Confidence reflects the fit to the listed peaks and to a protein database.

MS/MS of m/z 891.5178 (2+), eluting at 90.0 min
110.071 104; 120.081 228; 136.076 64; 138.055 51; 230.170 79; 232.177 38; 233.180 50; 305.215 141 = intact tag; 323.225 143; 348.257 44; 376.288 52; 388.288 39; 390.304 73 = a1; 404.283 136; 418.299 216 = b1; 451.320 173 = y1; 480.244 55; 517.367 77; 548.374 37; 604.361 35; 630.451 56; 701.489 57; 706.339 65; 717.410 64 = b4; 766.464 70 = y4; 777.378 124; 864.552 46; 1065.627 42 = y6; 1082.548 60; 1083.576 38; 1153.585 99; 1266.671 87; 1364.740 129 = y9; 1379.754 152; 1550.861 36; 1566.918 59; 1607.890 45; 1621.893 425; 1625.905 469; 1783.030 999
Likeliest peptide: (tmtpro)-LPSDWLSLDK(tmtpro)
Certainty: good, 90%
Alternatives: none close
PTMs: a TMTpro tag on the N-terminus and a TMTpro tag on K10 | Chemical formula: C70[13C]14H134N14[15N]4O23 | Calculated monoisotopic mass: 1781.0220 Da | Bonds covered: 4 of 9 | Protein match: AP-4 complex accessory subunit RUSC2 (Rusc2, M0RCV5) | Protein's organism: Rattus norvegicus | Measured neutral mass: 1781.021 Da | Residues the ladder does not order: P2-D4, W5-L6, S7-D9

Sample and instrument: Material from Rattus norvegicus was analysed. Experimental condition: material: hippocampus; time: aged (70 weeks old at start); tmt mix: ethanol gavage and water gavage rats; fraction: 12. The peptides come from proteins digested with trypsin. Measured on Q Exactive HF.